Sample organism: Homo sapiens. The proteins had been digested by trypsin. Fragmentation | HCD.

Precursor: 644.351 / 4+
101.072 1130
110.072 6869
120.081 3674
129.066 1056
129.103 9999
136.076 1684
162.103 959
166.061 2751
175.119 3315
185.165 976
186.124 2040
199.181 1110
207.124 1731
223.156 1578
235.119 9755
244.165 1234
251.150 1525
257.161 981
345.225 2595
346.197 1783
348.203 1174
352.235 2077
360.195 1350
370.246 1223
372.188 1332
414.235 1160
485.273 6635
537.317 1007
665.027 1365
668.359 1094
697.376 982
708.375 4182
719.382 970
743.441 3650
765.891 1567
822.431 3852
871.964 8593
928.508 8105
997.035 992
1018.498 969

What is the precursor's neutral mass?
It comes to 2573.375 Da, via (m/z − 1.00728) × 4.

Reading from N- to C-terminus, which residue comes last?
R (arginine).

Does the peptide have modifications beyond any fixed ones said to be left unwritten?
Yes. Modification entry: carbamidomethylation on C15 and deamidation on N16.

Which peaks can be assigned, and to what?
[(175.119, "y1"), (345.225, "y3"), (743.441, "y7"), (1018.498, "y9"), (708.375, "y12++"), (765.891, "y13++"), (822.431, "y14++"), (871.964, "y15++"), (928.508, "y16++"), (997.035, "y17++"), (665.027, "y17+++"), (697.376, "y18+++"), (129.066, "b2"), (257.161, "b3"), (370.246, "b4"), (485.273, "b5"), (719.382, "b7"), (360.195, "b7++"), (120.081, "b3-H2O++"), (352.235, "b4-H2O"), (101.072, "a2"), (186.124, "internal-GK"), (207.124, "internal-PH-CO"), (223.156, "internal-HL-CO"), (235.119, "internal-PH"), (251.150, "internal-HL"), (348.203, "internal-PHL"), (414.235, "internal-GKLD"), (110.072, "H immonium")]

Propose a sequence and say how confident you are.
AGKLDPHLVLDQLRC(cam)N(deam)GVLEGIR - near certain, 98%